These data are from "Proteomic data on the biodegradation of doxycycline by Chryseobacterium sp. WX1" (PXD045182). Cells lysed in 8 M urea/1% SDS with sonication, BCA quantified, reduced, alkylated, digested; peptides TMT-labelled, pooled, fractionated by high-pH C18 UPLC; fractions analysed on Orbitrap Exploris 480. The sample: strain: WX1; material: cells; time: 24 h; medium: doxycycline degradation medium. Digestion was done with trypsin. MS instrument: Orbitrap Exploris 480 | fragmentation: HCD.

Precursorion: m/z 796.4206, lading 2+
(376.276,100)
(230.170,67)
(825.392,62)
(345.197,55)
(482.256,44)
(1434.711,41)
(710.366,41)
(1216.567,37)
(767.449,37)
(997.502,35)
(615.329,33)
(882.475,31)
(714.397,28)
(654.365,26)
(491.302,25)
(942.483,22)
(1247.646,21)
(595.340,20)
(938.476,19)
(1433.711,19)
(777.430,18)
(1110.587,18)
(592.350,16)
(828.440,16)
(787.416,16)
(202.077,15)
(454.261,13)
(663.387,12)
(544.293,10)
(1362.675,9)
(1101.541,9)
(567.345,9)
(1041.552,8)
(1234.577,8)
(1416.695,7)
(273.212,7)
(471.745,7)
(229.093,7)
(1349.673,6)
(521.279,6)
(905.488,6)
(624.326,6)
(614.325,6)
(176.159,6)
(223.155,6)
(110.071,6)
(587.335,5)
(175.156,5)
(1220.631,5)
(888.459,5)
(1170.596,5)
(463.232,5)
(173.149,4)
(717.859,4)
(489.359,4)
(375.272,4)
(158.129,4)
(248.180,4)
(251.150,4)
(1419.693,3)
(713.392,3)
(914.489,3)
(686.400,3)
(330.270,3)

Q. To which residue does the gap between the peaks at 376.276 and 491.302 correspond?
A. The gap is 115.026, which matches aspartate (D), residue mass 115.027.

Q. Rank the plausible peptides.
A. [TMT6plex]-DHIDDIYDK[TMT6plex] (confident, 99%)

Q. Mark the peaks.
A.
| m/z | ion |
|---|---|
| 110.07 | Imm-H |
| 223.16 | HI-CO internal |
| 230.17 | tag ion |
| 251.15 | HI internal |
| 345.20 | b1 |
| 376.28 | y1 |
| 454.26 | a2 |
| 482.26 | b2 |
| 491.30 | y2 |
| 567.35 | a3 |
| 595.34 | b3 |
| 624.33 | y8++ |
| 654.37 | y3 |
| 710.37 | b4 |
| 767.45 | y4 |
| 787.42 | parent-H2O++ |
| 825.39 | b5 |
| 882.48 | y5 |
| 938.48 | b6 |
| 997.50 | y6 |
| 1101.54 | b7 |
| 1110.59 | y7 |
| 1216.57 | b8 |
| 1247.65 | y8 |

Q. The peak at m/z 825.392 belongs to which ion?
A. Peak m/z 825.392 -> b5: the first 5 residues (DHIDD), charge 1+.

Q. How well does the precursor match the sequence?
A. theoretical_mz=796.4220; error=-1.8 ppm.

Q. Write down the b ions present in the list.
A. b1, b2, b3, b4, b5, b6, b7 and b8.

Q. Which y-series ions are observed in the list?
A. y1, y2, y3, y4, y5, y6, y7 and y8.